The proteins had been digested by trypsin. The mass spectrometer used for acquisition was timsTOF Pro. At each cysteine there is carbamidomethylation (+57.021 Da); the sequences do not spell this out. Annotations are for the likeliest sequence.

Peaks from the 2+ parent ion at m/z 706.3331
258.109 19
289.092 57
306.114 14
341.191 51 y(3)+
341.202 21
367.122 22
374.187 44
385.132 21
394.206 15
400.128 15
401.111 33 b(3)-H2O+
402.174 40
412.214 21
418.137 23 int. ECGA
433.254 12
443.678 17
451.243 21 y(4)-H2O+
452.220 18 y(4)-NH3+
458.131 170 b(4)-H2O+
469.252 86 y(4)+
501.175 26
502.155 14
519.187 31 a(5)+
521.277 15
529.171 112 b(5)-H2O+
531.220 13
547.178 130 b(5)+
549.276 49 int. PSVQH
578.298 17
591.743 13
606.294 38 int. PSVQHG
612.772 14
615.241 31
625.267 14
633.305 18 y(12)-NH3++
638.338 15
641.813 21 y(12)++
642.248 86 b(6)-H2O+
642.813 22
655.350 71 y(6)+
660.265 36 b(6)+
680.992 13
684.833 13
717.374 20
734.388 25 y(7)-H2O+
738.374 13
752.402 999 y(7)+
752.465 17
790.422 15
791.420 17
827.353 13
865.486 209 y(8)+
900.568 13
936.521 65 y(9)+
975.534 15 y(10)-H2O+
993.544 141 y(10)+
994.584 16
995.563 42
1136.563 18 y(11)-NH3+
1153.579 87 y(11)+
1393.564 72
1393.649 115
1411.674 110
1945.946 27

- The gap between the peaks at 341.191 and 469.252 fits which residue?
  The match is glutamine (Q): gap 128.061, residue mass 128.059.

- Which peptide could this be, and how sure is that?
  EECGALPSVQHGK
Confidence in the match: 99%

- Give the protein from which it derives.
  LOW QUALITY PROTEIN: complement factor H-like (LOC109059329, A0A9Q9ZNG3, Cyprinus carpio), residues 467 to 479.

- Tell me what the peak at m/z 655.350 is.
  The signal at m/z 655.350 is annotated y(6)+: the last 6 residues (SVQHGK), charge 1+.

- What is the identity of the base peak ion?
  Peak m/z 752.402 -> y(7)+: the last 7 residues (PSVQHGK), charge 1+.

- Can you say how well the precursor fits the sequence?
  m/z calculated: 706.3354. Resulting error: -3.2 ppm.